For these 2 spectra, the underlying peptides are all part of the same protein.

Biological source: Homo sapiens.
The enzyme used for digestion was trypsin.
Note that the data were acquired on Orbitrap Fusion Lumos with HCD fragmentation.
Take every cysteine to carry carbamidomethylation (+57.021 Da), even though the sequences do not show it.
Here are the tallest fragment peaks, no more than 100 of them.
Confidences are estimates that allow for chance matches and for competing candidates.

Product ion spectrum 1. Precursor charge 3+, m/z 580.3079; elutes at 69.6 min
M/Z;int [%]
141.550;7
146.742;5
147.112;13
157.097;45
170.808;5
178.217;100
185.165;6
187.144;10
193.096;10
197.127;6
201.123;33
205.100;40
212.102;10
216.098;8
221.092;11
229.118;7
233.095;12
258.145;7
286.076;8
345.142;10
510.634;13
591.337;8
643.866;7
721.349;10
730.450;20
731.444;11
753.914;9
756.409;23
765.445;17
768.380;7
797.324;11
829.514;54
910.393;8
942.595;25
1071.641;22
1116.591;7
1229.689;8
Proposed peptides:
- TMGYSQEIVEK[+114.0429]VIK (98%)
Fragment assignments:
y1: 147.112
a2: 205.100
b2: 233.095
SQE internal: 345.142
y9-H2O++: 591.337
y10++: 643.866
y5: 730.450
y12++: 753.914
b7: 797.324
y6: 829.514
b8: 910.393
y7: 942.595
y8: 1071.641

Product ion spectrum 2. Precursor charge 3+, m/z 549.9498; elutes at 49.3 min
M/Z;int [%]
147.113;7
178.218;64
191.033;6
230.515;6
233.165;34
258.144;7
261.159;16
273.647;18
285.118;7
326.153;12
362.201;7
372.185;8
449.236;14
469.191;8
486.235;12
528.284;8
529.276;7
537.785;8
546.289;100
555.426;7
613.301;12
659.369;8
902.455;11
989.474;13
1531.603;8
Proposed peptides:
- LFENK[+114.0429]ENLPSSQK (99%)
Fragment assignments:
y1: 147.113
a2: 233.165
y2-NH3: 258.144
b2: 261.159
y5++: 273.647
y3: 362.201
b3-H2O: 372.185
y4: 449.236
b4-H2O: 486.235
y5-H2O: 528.284
y5: 546.289
y6: 659.369
y8: 902.455
b7: 989.474

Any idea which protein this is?
NEDD4-binding protein 1 (N4BP1, O75113).

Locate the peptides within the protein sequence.
LFENKENLPSSQK (140-152), TMGYSQEIVEKVIK (356-369).

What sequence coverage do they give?
covered=27; length=896 residues; coverage=3%